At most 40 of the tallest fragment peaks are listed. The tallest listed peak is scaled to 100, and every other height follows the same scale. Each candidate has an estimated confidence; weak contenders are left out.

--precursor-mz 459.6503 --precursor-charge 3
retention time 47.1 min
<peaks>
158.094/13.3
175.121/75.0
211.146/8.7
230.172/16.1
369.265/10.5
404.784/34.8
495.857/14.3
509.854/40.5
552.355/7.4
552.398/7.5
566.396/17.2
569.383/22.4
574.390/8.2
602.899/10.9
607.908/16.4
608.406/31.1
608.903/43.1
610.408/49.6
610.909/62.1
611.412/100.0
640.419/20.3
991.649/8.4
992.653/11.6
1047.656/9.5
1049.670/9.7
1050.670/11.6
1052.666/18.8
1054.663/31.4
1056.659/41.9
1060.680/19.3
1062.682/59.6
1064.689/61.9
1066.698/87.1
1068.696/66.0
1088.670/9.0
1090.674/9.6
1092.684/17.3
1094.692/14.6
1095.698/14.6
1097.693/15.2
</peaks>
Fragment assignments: 158.094 = y1-NH3, 175.121 = y1, 369.265 = b1++, 404.784 = b2++, 509.854 = b4++, 552.355 = y5-NH3, 566.396 = b5++, 569.383 = y5, 640.419 = y6
Proposed sequence: (+304.21)-K(+304.21)APLLAR
P(correct): 99%
Other possibilities: none in contention
Calculated monoisotopic mass: 1375.9161 Da | Mass error: +9.4 ppm | Protein match: Ankyrin-2 (Ank2, Q8C8R3) | Residues: 322-328 | Taxon: Mus musculus | Precursor neutral mass: 1375.929 Da | Residues whose order the peaks leave open: P3-L4

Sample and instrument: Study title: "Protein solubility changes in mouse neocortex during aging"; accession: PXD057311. Species: Mus musculus. Experimental condition: run type: fraction series; material: neocortex; fraction: basic pH fraction 30. Protease: trypsin. Which instrument and fragmentation? Orbitrap Exploris 480 and HCD.